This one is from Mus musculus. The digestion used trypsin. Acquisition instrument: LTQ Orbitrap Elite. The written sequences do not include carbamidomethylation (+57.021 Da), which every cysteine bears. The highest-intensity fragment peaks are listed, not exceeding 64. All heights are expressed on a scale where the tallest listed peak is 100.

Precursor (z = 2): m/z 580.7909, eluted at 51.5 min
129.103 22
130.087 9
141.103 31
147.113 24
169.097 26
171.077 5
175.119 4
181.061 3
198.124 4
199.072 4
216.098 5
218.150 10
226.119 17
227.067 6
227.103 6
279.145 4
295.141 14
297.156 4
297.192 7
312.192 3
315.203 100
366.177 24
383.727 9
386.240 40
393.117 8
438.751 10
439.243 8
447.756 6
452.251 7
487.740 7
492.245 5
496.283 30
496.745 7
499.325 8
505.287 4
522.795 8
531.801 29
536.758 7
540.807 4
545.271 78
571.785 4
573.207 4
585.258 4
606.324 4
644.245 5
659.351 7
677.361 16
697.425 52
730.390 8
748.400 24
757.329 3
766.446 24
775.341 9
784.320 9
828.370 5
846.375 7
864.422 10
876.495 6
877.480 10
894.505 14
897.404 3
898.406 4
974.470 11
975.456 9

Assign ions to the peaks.
147.113 y1, 218.150 y2, 315.203 y3, 386.240 y4, 499.325 y5, 697.425 y7, 864.422 y8, 496.745 y9^2, 545.271 y10^2, 169.097 b2, 297.156 b3, 775.341 b7, 846.375 b8, 129.103 y1-H2O, 130.087 y1-NH3, 297.192 y3-H2O, 766.446 y8-H3PO4, 383.727 y8-H3PO4^2, 894.505 y9-H3PO4, 974.470 y9-H2O, 975.456 y9-NH3, 447.756 y9-H3PO4^2, 487.740 y9-H2O^2, 496.283 y10-H3PO4^2, 536.758 y10-NH3^2, 279.145 b3-H2O, 366.177 b4-H3PO4, 644.245 b6-H2O, 677.361 b7-H3PO4, 757.329 b7-H2O, 748.400 b8-H3PO4, 828.370 b8-H2O, 141.103 a2, 531.801 p-H3PO4^2, 571.785 p-H2O^2, 198.124 internal PQ-CO, 226.119 internal PQ, 312.192 internal PTL, 393.117 internal PQS[+79.9663]

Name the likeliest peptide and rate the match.
APQS[+79.9663]PTLAPAK (prob. 0.99)

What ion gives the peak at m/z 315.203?
For m/z 315.203, the assignment is y3: the last 3 residues (PAK), charge 1+.

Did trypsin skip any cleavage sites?
Count: 0.

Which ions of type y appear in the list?
y1, y2, y3, y4, y5, y7, y8, y9 and y10.